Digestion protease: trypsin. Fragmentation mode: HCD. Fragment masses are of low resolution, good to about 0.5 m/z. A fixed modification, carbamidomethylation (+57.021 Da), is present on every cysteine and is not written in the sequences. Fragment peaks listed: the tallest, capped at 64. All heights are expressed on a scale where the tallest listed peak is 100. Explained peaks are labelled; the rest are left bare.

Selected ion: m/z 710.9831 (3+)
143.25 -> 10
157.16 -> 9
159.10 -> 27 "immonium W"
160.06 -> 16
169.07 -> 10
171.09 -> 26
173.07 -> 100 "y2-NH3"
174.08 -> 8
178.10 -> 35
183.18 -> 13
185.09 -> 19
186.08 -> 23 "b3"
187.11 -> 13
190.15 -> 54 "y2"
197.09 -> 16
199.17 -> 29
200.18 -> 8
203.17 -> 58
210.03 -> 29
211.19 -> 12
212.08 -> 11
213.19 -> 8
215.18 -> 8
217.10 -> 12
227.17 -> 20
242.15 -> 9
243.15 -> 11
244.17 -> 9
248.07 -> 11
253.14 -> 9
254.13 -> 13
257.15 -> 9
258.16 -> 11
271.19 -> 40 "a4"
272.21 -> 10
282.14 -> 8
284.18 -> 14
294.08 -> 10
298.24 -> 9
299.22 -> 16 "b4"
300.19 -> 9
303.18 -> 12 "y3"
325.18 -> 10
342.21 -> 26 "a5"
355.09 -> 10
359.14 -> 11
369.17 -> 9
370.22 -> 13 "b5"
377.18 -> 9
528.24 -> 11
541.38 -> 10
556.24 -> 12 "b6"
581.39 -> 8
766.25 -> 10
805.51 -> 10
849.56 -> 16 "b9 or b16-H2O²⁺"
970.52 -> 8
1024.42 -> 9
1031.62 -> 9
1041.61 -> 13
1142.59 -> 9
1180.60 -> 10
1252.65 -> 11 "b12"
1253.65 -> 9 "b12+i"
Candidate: GAGLAWGVHDCQSCSELLGN
Estimated probability: 90%
Competing matches: n/a
Calculated monoisotopic mass: 2129.9259 Da
Precursor error: +0.7 ppm
Bonds covered: 7 of 19
Specificity: one end was not made by the enzyme
Stretches of unproven order: G1-G3, G7-Q12, S13-L17, G19-N20